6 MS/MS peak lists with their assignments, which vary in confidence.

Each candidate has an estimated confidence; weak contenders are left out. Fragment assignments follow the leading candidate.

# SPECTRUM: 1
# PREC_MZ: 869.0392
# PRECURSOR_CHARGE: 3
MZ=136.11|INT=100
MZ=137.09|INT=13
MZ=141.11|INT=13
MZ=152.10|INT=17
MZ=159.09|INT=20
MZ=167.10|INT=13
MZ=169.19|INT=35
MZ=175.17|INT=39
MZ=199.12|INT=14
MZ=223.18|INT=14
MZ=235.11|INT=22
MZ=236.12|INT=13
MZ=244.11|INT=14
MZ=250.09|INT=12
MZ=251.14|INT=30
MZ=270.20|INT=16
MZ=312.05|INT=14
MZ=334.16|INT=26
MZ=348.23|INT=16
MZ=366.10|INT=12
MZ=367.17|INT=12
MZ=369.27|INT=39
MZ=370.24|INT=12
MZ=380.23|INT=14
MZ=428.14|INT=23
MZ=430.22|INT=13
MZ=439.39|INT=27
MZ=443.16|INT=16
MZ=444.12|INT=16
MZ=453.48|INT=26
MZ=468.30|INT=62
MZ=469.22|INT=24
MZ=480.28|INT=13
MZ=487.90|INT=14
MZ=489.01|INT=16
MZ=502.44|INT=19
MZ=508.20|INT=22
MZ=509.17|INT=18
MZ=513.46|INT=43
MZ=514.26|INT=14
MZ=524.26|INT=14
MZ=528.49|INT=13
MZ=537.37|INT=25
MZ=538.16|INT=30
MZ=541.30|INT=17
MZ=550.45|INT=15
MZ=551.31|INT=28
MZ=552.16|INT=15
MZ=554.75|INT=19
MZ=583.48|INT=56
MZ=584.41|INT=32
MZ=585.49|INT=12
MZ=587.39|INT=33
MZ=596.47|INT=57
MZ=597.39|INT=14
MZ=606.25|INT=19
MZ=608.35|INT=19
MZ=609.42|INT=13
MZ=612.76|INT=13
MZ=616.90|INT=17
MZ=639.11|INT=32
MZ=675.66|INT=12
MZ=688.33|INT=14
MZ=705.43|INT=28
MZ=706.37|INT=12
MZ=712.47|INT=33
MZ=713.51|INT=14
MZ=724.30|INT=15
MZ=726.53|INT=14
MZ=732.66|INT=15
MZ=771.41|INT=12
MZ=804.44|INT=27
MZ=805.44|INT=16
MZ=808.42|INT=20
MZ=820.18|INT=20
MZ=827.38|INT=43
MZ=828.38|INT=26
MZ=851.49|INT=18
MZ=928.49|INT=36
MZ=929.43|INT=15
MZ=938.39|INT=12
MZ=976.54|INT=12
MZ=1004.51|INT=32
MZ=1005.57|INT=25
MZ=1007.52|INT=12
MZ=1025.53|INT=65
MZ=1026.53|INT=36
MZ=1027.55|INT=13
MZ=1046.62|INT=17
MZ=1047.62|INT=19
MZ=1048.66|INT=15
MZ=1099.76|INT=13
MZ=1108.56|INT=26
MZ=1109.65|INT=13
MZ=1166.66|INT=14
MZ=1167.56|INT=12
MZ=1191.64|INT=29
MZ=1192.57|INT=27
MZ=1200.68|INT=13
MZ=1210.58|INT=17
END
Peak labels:
  175.17 y1+
  369.27 y3+
  468.30 y4+
  583.48 y5+
  712.47 y6+
  827.38 y7+
  928.49 y8+
  1025.53 y9+
  513.46 y9++
  334.16 b3+
  705.43 b6+
  804.44 b7+
  1007.52 y9-H2O+
  1108.56 y10-H3PO4+
  1004.51 b9-H3PO4+
  551.31 b10-H3PO4++
  1200.68 b11-H3PO4+
  169.19 a2+
  370.24 y3+ 13C
  469.22 y4+ 13C
  706.37 b6+ 13C
  713.51 y6+ 13C
  805.44 b7+ 13C
  828.38 y7+ 13C
  929.43 y8+ 13C
  1005.57 b9-H3PO4+ 13C
  1026.53 y9+ 13C
  1109.65 y10-H3PO4+ 13C
Candidate peptides:
#1 VPHLEEVMS(ph)PVTT(ph)PTDEDVGHR, good, 90%
#2 VPHLEEVMSPVT(ph)T(ph)PTDEDVGHR, speculative, 5%
Same sequence; the site is what is uncertain.
Molecular formula: C104H167N29O43P2S

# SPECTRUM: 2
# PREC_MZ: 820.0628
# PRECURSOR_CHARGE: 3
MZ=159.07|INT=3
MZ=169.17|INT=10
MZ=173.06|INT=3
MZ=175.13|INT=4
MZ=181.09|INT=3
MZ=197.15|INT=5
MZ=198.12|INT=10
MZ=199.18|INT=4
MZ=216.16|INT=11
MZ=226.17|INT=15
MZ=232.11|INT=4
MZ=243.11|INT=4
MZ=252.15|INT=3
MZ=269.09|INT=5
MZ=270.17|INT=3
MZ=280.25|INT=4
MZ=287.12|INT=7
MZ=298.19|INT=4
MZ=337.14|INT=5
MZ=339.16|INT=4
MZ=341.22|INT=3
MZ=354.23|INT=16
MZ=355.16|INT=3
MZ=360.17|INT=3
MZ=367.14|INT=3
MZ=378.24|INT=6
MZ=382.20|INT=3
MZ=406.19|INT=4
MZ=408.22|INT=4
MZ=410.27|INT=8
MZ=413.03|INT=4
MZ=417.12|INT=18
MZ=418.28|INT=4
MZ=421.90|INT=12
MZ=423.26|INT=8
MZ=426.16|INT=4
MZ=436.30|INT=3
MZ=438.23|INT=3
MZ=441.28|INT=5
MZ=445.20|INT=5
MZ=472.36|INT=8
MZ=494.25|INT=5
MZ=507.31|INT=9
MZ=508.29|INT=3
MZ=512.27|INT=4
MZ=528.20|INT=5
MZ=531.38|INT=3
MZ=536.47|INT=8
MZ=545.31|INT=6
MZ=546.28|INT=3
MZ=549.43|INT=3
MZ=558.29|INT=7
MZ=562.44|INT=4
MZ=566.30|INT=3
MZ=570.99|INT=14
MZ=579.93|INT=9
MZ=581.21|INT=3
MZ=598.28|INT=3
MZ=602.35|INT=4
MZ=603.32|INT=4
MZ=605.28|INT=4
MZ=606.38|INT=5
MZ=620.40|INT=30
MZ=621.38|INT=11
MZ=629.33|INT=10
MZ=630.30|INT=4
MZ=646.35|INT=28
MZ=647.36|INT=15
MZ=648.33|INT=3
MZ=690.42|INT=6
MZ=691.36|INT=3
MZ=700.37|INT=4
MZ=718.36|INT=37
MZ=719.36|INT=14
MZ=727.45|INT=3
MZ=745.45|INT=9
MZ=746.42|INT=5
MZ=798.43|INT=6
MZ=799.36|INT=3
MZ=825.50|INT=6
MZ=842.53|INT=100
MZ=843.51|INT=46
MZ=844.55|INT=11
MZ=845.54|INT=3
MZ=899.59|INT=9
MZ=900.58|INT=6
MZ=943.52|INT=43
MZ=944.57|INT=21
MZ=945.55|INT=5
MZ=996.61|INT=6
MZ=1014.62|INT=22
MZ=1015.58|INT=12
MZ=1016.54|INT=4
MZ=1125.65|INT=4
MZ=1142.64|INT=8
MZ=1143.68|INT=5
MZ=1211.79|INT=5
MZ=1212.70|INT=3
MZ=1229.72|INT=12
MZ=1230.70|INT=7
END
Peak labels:
  175.13 y1+
  545.31 y5+
  646.35 y6+
  745.45 y7+
  842.53 y8+
  421.90 y8++
  1014.62 y10+
  378.24 b3+
  718.36 b7+
  579.93 b11++
  727.45 y7-H2O+
  825.50 y8-NH3+
  996.61 y10-H2O+
  1125.65 y11-NH3+
  280.25 b3-H3PO4+
  558.29 b5-H2O+
  549.43 b6-H3PO4+
  620.40 b7-H3PO4+
  700.37 b7-H2O+
  472.36 y9++ or b9++
  629.33 b6-H2O+ or y6-NH3+
  943.52 y9+ or b9+
  1229.72 y12+ or b12+
  546.28 y5+ 13C
  621.38 b7-H3PO4+ 13C
  719.36 b7+ 13C
  746.42 y7+ 13C
  843.51 y8+ 13C
  1015.58 y10+ 13C
Candidate peptides:
#1 LPS(ph)PTAAPQQSASQATPVTQGQGR, fair, 75%
#2 LPSPT(ph)AAPQQSASQATPVTQGQGR, speculative, 25%
Same sequence; the site is what is uncertain.

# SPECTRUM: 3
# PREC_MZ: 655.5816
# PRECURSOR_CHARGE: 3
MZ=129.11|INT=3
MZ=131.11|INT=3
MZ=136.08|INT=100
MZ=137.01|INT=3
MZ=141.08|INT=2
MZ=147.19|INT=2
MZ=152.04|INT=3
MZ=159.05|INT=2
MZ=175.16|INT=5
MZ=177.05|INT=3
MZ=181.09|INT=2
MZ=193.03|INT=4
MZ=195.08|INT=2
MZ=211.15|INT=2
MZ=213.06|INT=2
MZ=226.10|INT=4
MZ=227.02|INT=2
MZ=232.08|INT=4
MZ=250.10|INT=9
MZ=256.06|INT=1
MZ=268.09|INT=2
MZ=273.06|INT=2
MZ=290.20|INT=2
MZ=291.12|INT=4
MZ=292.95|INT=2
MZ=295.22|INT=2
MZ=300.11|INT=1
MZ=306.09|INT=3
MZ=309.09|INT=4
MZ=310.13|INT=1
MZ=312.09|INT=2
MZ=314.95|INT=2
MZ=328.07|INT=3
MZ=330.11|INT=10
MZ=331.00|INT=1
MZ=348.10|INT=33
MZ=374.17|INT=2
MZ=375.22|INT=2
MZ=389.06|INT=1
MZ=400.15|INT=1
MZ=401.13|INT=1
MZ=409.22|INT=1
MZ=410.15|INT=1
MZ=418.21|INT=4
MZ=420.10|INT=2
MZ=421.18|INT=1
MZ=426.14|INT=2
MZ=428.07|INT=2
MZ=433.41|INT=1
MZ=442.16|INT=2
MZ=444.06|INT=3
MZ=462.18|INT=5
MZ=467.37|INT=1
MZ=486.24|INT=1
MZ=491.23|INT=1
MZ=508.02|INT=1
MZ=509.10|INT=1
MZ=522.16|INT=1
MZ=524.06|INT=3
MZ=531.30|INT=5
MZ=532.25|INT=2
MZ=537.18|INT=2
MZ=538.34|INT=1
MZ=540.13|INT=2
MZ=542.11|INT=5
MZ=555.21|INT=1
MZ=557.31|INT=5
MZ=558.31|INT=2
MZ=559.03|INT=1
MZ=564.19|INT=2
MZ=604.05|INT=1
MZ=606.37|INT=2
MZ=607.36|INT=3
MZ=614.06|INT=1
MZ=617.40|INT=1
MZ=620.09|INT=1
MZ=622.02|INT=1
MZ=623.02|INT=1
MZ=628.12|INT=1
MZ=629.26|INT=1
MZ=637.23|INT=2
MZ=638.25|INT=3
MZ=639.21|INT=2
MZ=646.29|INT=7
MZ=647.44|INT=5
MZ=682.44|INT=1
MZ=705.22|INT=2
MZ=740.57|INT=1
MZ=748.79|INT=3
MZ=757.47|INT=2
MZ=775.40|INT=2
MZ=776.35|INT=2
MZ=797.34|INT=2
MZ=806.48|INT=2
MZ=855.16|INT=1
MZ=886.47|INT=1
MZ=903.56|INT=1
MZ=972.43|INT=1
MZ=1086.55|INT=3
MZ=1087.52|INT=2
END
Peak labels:
  175.16 y1+
  418.21 y3+
  531.30 y4+
  646.29 y5+
  775.40 y6+
  159.05 b2+
  1086.55 y9-H3PO4+
  131.11 a2+
  532.25 y4+ 13C
  1087.52 y9-H3PO4+ 13C
Candidate peptides:
#1 GTDDS(ph)PKNS(ph)QEDLQDR, good, 95%
Molecular formula: C70H115N23O39P2

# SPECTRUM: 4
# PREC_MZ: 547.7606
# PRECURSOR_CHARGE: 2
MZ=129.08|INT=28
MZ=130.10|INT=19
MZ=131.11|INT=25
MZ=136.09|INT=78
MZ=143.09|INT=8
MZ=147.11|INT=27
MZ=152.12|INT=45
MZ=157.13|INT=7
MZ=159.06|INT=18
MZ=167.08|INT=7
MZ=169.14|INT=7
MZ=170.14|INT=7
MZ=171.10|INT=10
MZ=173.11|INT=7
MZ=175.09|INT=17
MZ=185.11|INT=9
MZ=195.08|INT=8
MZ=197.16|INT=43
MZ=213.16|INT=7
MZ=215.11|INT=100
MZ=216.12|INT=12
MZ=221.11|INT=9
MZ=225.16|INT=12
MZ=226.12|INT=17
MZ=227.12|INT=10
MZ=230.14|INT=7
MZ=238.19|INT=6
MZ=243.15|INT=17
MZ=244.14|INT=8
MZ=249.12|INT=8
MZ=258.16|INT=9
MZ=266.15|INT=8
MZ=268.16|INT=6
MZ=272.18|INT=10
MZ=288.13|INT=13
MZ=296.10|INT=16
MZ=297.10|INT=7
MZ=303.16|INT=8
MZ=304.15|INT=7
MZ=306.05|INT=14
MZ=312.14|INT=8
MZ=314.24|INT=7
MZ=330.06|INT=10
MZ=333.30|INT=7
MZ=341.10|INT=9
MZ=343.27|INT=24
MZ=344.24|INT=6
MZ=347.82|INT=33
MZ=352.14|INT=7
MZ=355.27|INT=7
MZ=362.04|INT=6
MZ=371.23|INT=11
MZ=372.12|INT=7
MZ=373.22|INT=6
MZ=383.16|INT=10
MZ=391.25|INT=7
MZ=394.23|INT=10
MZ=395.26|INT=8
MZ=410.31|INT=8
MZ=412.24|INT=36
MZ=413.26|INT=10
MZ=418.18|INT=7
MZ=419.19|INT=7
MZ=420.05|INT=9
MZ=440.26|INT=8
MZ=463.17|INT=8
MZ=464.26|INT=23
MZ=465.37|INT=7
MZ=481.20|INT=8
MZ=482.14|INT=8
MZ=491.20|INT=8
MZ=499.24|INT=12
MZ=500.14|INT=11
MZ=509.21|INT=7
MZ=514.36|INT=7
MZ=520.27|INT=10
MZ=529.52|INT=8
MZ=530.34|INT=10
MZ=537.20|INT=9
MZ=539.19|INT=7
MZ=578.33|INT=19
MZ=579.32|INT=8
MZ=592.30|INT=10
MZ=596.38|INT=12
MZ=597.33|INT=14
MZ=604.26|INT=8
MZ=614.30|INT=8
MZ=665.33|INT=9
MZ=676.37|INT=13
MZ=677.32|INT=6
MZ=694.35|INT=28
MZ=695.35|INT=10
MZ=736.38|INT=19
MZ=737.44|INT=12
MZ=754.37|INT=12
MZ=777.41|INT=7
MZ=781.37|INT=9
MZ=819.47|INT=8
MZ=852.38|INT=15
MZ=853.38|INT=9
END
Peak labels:
  147.11 y1+
  343.27 y3+
  597.33 y5+
  694.35 y6+
  347.82 y6++
  781.37 y7+
  852.38 y8+
  243.15 b2+
  314.24 b3+
  129.08 y1-H2O+
  412.24 y4-H3PO4+
  596.38 y6-H3PO4+
  676.37 y6-H2O+
  754.37 y8-H3PO4+
  225.16 b2-H2O+
  296.10 b3-H2O+
  383.16 b4-H2O+
  215.11 a2+
  413.26 y4-H3PO4+ 13C
  695.35 y6+ 13C
  853.38 y8+ 13C
Candidate peptides:
#1 EIASPSS(ph)PVK, good, 85%
#2 EIASPS(ph)SPVK, speculative, 15%
Same sequence; the site is what is uncertain.
Molecular formula: C44H76N11O19P

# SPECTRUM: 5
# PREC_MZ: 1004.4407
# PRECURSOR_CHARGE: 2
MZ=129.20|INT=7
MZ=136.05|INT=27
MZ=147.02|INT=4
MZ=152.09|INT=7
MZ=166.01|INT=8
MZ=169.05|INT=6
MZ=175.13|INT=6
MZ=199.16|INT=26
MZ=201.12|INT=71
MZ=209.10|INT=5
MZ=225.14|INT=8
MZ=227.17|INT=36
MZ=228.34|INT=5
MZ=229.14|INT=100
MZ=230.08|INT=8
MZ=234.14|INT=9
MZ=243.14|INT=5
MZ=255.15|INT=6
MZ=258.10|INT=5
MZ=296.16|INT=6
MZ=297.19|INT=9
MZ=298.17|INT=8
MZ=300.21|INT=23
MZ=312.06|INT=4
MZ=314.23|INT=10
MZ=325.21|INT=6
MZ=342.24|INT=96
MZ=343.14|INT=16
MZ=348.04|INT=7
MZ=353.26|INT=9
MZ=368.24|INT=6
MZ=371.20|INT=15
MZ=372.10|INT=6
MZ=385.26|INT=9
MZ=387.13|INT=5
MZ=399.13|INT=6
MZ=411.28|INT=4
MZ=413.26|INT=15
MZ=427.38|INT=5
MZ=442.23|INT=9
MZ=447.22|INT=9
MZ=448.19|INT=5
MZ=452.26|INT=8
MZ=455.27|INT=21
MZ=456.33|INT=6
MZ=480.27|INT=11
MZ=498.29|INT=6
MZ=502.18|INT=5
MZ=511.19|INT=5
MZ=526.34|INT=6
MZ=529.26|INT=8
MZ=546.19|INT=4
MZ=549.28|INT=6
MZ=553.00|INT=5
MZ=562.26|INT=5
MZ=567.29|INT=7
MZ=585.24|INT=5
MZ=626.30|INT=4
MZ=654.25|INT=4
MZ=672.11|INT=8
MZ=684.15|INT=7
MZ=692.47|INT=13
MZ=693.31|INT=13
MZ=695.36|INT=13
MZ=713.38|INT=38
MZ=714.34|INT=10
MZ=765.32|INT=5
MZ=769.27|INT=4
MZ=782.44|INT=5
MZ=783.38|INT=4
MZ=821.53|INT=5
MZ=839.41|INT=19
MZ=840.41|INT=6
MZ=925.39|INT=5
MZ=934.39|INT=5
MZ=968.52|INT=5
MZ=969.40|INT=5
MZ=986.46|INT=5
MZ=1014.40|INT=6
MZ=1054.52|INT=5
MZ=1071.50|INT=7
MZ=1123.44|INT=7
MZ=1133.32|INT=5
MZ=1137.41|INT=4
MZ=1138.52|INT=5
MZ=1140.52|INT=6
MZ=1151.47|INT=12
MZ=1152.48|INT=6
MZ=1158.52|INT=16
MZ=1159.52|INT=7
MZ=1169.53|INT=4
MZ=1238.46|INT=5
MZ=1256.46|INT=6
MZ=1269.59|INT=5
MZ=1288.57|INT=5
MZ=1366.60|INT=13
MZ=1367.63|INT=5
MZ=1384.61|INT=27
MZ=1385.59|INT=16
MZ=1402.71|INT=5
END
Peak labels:
  147.02 y1+
  234.14 y2+
  371.20 y3+
  442.23 y4+
  529.26 y5+
  713.38 y7+
  1169.53 y11+
  585.24 y11++
  1256.46 y12+
  229.14 b2+
  342.24 b3+
  455.27 b4+
  526.34 b5+
  129.20 y1-H2O+
  353.26 y3-H2O+
  511.19 y5-H2O+
  695.36 y7-H2O+
  782.44 y8-H3PO4+
  968.52 y10-H3PO4+
  1151.47 y11-H2O+
  1158.52 y12-H3PO4+
  1238.46 y12-H2O+
  1384.61 y14-H3PO4+
  821.53 b8-H2O+
  201.12 a2+
  314.23 a3+
  427.38 a4+
  498.29 a5+
  839.41 b8+ or y9-H3PO4+
  456.33 b4+ 13C
  714.34 y7+ 13C
  1159.52 y12-H3PO4+ 13C
Candidate peptides:
#1 DIILAPESCEGS(ph)PSSAHSK, good, 95%
Molecular formula: C80H131N22O34PS

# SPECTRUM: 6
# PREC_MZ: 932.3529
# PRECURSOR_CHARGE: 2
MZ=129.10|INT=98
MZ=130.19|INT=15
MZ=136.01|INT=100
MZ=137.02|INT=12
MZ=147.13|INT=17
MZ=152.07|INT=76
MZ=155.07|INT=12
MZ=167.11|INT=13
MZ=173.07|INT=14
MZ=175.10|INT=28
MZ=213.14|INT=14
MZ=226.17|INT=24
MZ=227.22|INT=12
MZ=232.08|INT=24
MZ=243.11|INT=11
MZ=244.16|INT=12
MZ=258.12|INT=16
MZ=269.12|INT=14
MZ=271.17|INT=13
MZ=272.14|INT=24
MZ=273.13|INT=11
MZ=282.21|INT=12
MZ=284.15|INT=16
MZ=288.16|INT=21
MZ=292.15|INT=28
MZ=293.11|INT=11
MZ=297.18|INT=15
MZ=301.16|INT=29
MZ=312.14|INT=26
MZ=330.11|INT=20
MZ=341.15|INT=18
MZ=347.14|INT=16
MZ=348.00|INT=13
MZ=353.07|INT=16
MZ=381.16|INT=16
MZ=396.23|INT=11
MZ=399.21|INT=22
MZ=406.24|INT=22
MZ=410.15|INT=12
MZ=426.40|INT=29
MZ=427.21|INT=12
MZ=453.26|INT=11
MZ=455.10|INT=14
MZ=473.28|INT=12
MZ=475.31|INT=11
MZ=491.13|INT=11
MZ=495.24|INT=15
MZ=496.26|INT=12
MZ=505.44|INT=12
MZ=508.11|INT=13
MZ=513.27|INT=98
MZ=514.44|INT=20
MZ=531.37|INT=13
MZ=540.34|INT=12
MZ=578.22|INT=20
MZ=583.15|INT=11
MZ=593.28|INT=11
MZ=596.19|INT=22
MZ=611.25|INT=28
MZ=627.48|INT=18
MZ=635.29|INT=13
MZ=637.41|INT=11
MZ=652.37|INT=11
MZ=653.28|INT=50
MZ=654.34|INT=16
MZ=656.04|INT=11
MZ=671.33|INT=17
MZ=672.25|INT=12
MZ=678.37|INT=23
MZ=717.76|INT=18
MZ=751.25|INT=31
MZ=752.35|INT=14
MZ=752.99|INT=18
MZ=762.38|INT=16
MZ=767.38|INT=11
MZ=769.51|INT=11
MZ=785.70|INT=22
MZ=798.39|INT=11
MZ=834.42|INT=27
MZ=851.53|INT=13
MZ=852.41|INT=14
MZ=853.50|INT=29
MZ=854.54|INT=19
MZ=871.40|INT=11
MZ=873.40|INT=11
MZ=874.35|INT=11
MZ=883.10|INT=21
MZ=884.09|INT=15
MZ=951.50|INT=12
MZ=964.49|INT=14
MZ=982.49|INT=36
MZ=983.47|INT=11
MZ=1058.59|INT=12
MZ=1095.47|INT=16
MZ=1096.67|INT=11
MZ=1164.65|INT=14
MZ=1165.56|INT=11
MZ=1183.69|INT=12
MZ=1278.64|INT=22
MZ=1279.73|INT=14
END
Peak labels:
  175.10 y1+
  232.08 y2+
  399.21 y3+
  611.25 y5+
  292.15 b2+
  406.24 b3+
  1095.47 b8+
  301.16 y3-H3PO4+
  381.16 y3-H2O+
  513.27 y5-H3PO4+
  671.33 y7-H3PO4+
  751.25 y7-H2O+
  951.50 y9-H3PO4+
  475.31 b4-H3PO4+
  798.39 b6-NH3+
  514.44 y5-H3PO4+ 13C
  752.35 y7-H2O+ 13C
Candidate peptides:
#1 YKNS(ph)LET(ph)VGTPDS(ph)GR, tentative, 50%
#2 YKNS(ph)LETVGT(ph)PDS(ph)GR, tentative, 45%
Same sequence; the site is what is uncertain.

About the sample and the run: Sample source (organism): Mus musculus. Measurements were performed with Orbitrap Fusion Lumos as the instrument. Fragment tolerance: 0.5 m/z.